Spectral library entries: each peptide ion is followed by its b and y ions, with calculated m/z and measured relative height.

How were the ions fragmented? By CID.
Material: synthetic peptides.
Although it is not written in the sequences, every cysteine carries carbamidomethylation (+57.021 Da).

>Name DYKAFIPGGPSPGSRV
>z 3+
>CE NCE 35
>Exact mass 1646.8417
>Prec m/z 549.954
(455.741 999) = y10++;
(738.382 440) = b6;
(446.732 240) = b8++;
(515.294 240) = y5;
(350.193 190) = y7++;
(567.285 150) = b11++;
(512.283 90) = y11++;
(949.478 80) = b9;
(475.243 70) = b9++;
(699.378 70) = y7;
(258.150 60) = y5++;
(625.298 60) = b5;
(766.915 50) = y15++;
(418.241 40) = y4;
(378.704 30) = y8++;
(685.383 30) = y14++;
(892.456 30) = b8;
(478.230 20) = b4;
(523.769 20) = b10++;
(602.326 20) = y6;
(765.889 20) = b15++;
(813.421 20) = y9;
(1133.563 20) = b11;
(369.695 10) = b6++;
(621.336 10) = y13++;
(756.400 10) = y8
//

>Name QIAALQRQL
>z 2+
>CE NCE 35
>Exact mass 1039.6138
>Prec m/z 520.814
(544.320 999) = y4;
(657.404 845) = y5;
(799.478 845) = y7;
(416.262 692) = y3;
(455.267 384) = b8++;
(728.441 384) = y6;
(400.243 307) = y7++;
(242.150 230) = b2;
(313.187 154) = b3;
(384.224 154) = b4;
(391.238 154) = b7++;
(497.308 154) = b5;
(364.724 77) = y6++;
(781.468 77) = b7
//

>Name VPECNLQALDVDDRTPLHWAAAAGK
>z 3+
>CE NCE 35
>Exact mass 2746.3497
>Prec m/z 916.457
(697.370 999) = y13++;
(804.418 807) = y15++;
(841.387 768) = b7;
(1276.122 692) = y23++;
(1131.585 615) = y21++;
(1211.600 576) = y22++;
(639.857 538) = y12++;
(953.992 538) = y18++;
(1074.563 461) = y20++;
(863.907 307) = b15++;
(1018.021 307) = y19++;
(1140.535 307) = b10;
(861.932 269) = y16++;
(1237.100 269) = b22++;
(811.421 231) = y8;
(674.362 192) = y7;
(1021.558 192) = y10;
(1037.505 192) = b18++;
(1130.544 192) = b19++;
(1166.063 192) = b20++;
(1354.631 192) = b12;
(488.283 154) = y6;
(713.329 154) = b6;
(754.884 154) = y14++;
(813.383 154) = b14++;
(1201.582 154) = b21++;
(1272.619 154) = b23++;
(511.283 115) = y10++;
(1025.508 115) = b9;
(1122.605 115) = y11;
(1324.648 115) = y24++;
(1469.658 115) = b13;
(326.171 77) = b3;
(406.214 77) = y8++;
(417.246 77) = y5;
(486.202 77) = b4;
(561.806 77) = y11++;
(600.245 77) = b5;
(968.975 77) = b17++;
(1278.707 77) = y12;
(1301.129 77) = b24++;
(346.208 38) = y4;
(924.505 38) = y9;
(1393.734 38) = y13
//

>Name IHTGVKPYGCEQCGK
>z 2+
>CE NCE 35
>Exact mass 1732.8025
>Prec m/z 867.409
(1098.434 999) = y9;
(742.337 430) = y13++;
(781.297 400) = y6;
(1226.529 290) = y10;
(508.288 200) = b5;
(1483.667 170) = y13;
(810.867 160) = y14++;
(1382.619 160) = y12;
(838.318 140) = y7;
(636.383 110) = b6;
(794.356 100) = b14++;
(1242.594 80) = b11;
(1370.652 70) = b12;
(733.436 60) = b7;
(765.845 60) = b13++;
(896.499 60) = b8;
(251.150 50) = b2;
(352.198 50) = b3;
(364.165 50) = y3;
(1325.598 40) = y11;
(492.223 30) = y4;
(613.768 30) = y10++;
(621.266 30) = y5;
(691.813 30) = y12++;
(1001.382 30) = y8;
(1113.551 30) = b10;
(409.219 20) = b4;
(685.830 20) = b12++;
(953.520 20) = b9;
(1530.683 20) = b13
//

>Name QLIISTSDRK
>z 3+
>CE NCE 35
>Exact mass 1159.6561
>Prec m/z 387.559
(347.180 999) = y6++;
(403.722 749) = y7++;
(460.264 749) = y8++;
(152.111 333) = y2++;
(303.214 166) = y2;
(468.318 166) = b4;
(505.273 166) = y4
//